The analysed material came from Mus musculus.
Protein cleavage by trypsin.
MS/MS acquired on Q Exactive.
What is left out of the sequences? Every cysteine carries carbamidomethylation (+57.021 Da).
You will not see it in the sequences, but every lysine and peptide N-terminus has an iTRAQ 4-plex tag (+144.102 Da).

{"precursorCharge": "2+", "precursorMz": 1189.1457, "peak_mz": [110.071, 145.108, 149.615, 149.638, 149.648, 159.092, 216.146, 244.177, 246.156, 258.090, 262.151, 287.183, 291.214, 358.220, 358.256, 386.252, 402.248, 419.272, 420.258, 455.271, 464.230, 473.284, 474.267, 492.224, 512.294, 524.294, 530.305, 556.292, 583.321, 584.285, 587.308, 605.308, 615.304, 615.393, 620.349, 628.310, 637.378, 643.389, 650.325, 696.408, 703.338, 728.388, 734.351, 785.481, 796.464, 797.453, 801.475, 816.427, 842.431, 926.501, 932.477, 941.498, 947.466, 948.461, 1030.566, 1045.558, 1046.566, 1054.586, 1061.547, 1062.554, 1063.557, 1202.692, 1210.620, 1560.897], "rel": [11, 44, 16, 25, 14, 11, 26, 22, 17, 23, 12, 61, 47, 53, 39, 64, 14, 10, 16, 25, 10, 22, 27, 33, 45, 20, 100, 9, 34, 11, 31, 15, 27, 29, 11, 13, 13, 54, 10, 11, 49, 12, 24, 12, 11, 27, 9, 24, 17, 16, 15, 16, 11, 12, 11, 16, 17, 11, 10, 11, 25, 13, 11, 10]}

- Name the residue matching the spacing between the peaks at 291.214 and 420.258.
  With a residue mass of 129.043, glutamate (E) matches the gap of 129.044.

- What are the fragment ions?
  291.214 = y1 +K, 420.258 = y2 +E, 583.321 = y3 +Y, 696.408 = y4 +L, 797.453 = y5 +T, 926.501 = y6 +E, 1063.557 = y7 +H, 1210.620 = y8 +F, 244.177 = b1 +V, 358.220 = b2 +N, 455.271 = b3 +P, 615.304 = b4 +C, 728.388 = b5 +I, 842.431 = b7 +GG, 941.498 = b8 +V, 1054.586 = b9 +I, 402.248 = y2-H2O, 587.308 = a4, 584.285 = internal-PCIGGV, 110.071 = imm H, 145.108 = intact tag

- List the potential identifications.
  VNPCIGGVILFHETLYEK
Confidence: 99%
Next best: none found